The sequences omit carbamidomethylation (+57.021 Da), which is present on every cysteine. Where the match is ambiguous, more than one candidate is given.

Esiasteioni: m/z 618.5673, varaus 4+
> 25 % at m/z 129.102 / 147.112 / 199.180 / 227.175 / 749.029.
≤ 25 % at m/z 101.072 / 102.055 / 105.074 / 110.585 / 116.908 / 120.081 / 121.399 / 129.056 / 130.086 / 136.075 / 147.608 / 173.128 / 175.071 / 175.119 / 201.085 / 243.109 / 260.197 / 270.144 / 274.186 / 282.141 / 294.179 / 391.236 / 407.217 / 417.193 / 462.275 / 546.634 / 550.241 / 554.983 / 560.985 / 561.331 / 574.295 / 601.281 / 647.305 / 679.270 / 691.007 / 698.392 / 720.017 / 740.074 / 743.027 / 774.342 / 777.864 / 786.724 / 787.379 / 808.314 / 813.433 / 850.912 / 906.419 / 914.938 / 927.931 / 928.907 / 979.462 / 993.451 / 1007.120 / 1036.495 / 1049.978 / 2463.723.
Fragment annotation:
* 147.112 = y1 +K
* 260.197 = y2 +I
* 391.236 = y3 +M
* 462.275 = y4 +A
* 813.433 = y7 +DHV
* 407.217 = y7^2
* 850.912 = y15^2
* 914.938 = y16^2 +Q
* 979.462 = y17^2 +E
* 691.007 = y18^3 +I
* 720.017 = y19^3 +S
* 749.029 = y20^3 +S
* 786.724 = y21^3 +I
* 227.175 = b2 +II
* 129.102 = y1-H2O
* 130.086 = y1-NH3
* 777.864 = y14-H2O^2
* 199.180 = a2
* 175.071 = internal SS
* 417.193 = internal SSIE
* 101.072 = imm(Q)
* 102.055 = imm(E)
Sequence: IISSIEQKEESKGNDDHVAMIK
Confidence: confident
Modified residues: none
Mass error: +1.1 ppm
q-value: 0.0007
Organism: Marchantia polymorpha
Neutral mass: 2470.240 Da
Stretches of unproven order: K8-D15, D16-V18

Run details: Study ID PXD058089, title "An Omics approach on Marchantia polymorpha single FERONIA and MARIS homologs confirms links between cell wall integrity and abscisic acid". The sample is from Marchantia polymorpha. Sample details: run type: fraction series; material: thallus with rhizoids; pooled conditions: Tak-1, Tak-2, Mpfer-1, Mpmri-1; extract: strong cation exchange fractionation; fraction: SCX fraction 8. The digesting enzyme was trypsin. MS instrument: Q Exactive Plus | fragmentation: HCD.